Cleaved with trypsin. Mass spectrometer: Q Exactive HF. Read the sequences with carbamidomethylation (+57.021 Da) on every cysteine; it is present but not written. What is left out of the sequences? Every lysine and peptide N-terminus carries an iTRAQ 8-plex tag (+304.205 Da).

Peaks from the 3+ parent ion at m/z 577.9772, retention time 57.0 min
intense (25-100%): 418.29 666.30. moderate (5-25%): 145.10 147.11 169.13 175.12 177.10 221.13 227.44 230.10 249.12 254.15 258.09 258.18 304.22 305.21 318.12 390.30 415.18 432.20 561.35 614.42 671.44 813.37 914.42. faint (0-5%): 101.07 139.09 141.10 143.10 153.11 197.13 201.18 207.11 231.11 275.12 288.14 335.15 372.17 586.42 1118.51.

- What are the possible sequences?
    LPVGFTFSFPCR (confidence 99%)

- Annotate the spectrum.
  418.29 is b1 | 666.30 is y5 | 415.18 is y3-NH3 | 432.20 is y3 | 671.44 is b4 | 175.12 is y1 | 813.37 is y6 | 169.13 is int PV-CO | 390.30 is a1 | 221.13 is int FT-CO | 254.15 is int PVG | 258.09 is int PC | 914.42 is y7 | 318.12 is y2-NH3 | 614.42 is b3 | 249.12 is int FT | 230.10 is int PC-CO | 1118.51 is y9 | 197.13 is int PV | 586.42 is a3 | 335.15 is y2 | 231.11 is int FT-H2O

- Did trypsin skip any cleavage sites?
  Zero missed sites.

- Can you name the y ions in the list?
  y1, y2, y3, y5, y6, y7 and y9.

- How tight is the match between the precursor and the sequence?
  Taking 577.9780 as the calculated m/z, the error equals -1.3 ppm.